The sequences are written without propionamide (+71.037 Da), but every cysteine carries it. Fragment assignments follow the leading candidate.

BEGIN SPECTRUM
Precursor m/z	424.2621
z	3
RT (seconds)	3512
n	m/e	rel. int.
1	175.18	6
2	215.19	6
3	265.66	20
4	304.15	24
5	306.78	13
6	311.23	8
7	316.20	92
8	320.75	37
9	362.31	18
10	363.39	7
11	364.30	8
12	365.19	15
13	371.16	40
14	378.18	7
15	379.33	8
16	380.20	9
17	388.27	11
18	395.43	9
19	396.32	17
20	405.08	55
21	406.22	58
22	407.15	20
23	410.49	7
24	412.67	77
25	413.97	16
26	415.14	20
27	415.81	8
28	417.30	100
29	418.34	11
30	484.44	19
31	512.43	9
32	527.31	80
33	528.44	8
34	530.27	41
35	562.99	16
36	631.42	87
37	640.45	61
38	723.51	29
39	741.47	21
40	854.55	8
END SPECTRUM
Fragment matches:
175.18: y1 +R
304.15: y2 +E
417.30: y3 +I
530.27: y4 +L
265.66: y4^2
631.42: y5 +T
316.20: y5^2
527.31: b5
640.45: b6 +I
320.75: b6^2
741.47: b7 +T
371.16: b7^2
854.55: b8 +L
484.44: b9^2 +I
562.99: y10-H2O^2
396.32: b4-H2O
362.31: b7-H2O^2
418.34: y3 M+1
528.44: b5 M+1
Suggested sequence: KAVDLITLIER
Probability: 99%
Monoisotopic mass: 1269.7656 Da
Error: -0.9 ppm
Explained intensity: 64%
Cleavages seen: 6 of 10
Order not shown by the fragments: K1-L5

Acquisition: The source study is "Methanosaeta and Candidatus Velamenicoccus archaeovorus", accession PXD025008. Sample conditions: run type: fraction series; organism: Methanosaeta and Candidatus Velamenicoccus archaeovorus (enrichment culture); material: cells; medium: methanogenic medium with limonene as carbon source; extract: 10 000 S pellet (10kS cells); fraction: gel slice 02. Cleaved with trypsin. MS instrument: LTQ Orbitrap Velos | fragmentation: CID. MS2 resolution: low (0.5 m/z tolerance).